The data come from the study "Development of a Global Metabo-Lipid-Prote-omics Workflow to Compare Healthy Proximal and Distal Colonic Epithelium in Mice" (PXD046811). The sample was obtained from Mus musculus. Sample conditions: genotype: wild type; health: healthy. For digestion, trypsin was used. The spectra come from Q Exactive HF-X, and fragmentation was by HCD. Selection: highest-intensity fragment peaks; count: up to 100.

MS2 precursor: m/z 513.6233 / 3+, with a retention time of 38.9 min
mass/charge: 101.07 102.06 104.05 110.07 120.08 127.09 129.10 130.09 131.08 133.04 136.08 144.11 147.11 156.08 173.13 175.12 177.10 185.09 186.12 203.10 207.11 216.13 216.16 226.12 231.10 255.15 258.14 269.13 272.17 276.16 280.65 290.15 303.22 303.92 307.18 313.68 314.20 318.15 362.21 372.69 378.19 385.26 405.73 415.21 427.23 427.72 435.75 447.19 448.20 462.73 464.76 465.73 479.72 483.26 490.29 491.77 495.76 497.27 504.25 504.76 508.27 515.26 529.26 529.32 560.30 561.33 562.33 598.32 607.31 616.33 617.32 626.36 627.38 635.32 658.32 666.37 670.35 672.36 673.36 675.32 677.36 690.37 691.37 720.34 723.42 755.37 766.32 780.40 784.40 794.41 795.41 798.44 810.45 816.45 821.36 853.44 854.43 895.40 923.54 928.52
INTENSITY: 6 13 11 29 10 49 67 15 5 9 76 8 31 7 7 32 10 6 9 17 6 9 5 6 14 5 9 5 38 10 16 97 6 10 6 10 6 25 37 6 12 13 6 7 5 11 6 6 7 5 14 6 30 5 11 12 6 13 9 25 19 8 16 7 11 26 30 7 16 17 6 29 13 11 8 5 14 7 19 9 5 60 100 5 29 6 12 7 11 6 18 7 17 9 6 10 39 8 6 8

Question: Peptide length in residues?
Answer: The peptide is 14 residues long.

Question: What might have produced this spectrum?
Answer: GKSETILSPPPEKR (99%)

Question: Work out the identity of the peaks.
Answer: 175.12 is y1, 303.22 is y2, 626.36 is y5, 313.68 is y5^2+, 723.42 is y6, 362.21 is y6^2+, 810.45 is y7, 405.73 is y7^2+, 923.54 is y8, 677.36 is y12^2+, 186.12 is b2, 616.33 is b6, 816.45 is b8, 255.15 is b3-18, 598.32 is b6-18, 798.44 is b8-18, 497.27 is b10-17^2+, 102.06 is Imm-E

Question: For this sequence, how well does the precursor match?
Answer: The mass error is +1.1 ppm, as the calculated m/z is 513.6227.

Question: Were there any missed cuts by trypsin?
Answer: 2; cleavage was missed after K2 and K13.

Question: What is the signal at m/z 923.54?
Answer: Ion y8 is the peak at m/z 923.54: the last 8 residues (LSPPPEKR), charge 1+.

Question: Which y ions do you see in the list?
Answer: y1, y2, y5, y6, y7, y8 and y12.